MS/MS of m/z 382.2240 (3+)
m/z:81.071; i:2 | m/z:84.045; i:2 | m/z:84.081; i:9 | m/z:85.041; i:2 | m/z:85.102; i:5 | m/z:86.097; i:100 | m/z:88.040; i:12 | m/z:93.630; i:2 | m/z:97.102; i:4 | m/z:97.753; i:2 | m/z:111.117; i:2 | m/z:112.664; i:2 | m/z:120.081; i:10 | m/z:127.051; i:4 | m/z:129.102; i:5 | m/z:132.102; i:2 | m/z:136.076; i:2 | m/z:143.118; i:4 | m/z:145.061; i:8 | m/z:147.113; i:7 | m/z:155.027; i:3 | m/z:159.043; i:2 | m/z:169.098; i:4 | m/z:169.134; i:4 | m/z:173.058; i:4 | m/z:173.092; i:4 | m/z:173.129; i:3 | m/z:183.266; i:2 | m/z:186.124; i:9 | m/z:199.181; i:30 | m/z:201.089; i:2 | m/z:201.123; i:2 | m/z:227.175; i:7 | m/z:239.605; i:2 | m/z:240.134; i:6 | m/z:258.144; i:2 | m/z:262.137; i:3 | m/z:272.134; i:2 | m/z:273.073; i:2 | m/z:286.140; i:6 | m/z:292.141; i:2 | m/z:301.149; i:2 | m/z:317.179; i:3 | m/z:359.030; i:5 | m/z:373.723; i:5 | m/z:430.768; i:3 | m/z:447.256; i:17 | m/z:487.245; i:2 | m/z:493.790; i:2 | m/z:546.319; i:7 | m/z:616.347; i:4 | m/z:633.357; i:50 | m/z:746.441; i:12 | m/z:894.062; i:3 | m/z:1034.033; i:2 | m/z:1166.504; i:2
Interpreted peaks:
147.113  y1 +K
447.256  y3 +KD[Carbamidomethyl]
546.319  y4 +V
633.357  y5 +S
317.179  y5²⁺
746.441  y6 +I
373.723  y6²⁺
173.058  b2 +DG
286.140  b3 +L
129.102  y1-H2O
301.149  y2-H2O
88.040  a1
145.061  a2
258.144  a3
173.129  internal-IS-CO
199.181  internal-LL-CO
201.123  internal-IS
227.175  internal-LL
84.081  Imm-K-NH3
86.097  Imm-L/I
Rank 1: DGLLISVKD[Carbamidomethyl]K [weak] / DGLLISVK[Carbamidomethyl]DK [very weak]

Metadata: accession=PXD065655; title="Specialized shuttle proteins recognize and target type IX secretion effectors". Organism(s): Flavobacterium johnsoniae. Sample details: strain: CJ1827 (streptomycin-resistant derivative of ATCC 17061); material: cell lysate; medium: Casitone Yeast Extract (CYE); extract: anti-GFP co-immunoprecipitation after DSSO cross-linking. Peptides were produced with trypsin as the protease. For these measurements the instrument was Q Exactive Plus. The peak lists were processed by MaxQuant, which moves fragments of known charge to their 1+ m/z.